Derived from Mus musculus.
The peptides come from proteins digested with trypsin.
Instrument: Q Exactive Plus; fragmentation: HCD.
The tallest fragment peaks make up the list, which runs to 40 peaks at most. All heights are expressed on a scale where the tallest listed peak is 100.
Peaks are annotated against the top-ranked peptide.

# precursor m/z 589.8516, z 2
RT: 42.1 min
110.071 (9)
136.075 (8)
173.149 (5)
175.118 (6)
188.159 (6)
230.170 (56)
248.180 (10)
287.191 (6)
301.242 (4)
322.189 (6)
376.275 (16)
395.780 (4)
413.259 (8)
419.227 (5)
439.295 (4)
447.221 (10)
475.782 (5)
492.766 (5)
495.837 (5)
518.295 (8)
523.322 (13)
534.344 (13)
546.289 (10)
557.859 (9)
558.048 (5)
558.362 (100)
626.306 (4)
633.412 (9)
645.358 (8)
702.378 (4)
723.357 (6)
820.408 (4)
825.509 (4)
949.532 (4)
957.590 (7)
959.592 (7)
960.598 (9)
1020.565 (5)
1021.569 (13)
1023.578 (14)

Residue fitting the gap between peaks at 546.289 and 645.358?
They sit 99.069 apart, and that matches valine (V) (residue mass 99.068).

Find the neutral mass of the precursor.
1177.689 Da; that is (m/z − 1.00728) times 2.

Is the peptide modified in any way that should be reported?
Yep: a TMT 6/10/11-plex tag on the N-terminus, carbamidomethylation on C2 and a TMT 6/10/11-plex tag on K7.

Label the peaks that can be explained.
376.275 -> y_1 +K[TMT6plex], 534.344 -> y_3 +GT, 633.412 -> y_4 +V, 287.191 -> b_1 +[TMT6plex]-G, 447.221 -> b_2 +C[Carbamidomethyl], 546.289 -> b_3 +V, 645.358 -> b_4 +V, 702.378 -> b_5 +G, 419.227 -> a_2, 518.295 -> a_3, 230.170 -> tag ion

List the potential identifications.
1. [TMT6plex]-GC[Carbamidomethyl]VVGTK[TMT6plex] | 99%

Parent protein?
Large ribosomal subunit protein uL3 (Rpl3, P27659), residues 335 to 341 (not unique: other genes encoding it, 1).

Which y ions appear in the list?
y1, y3 and y4.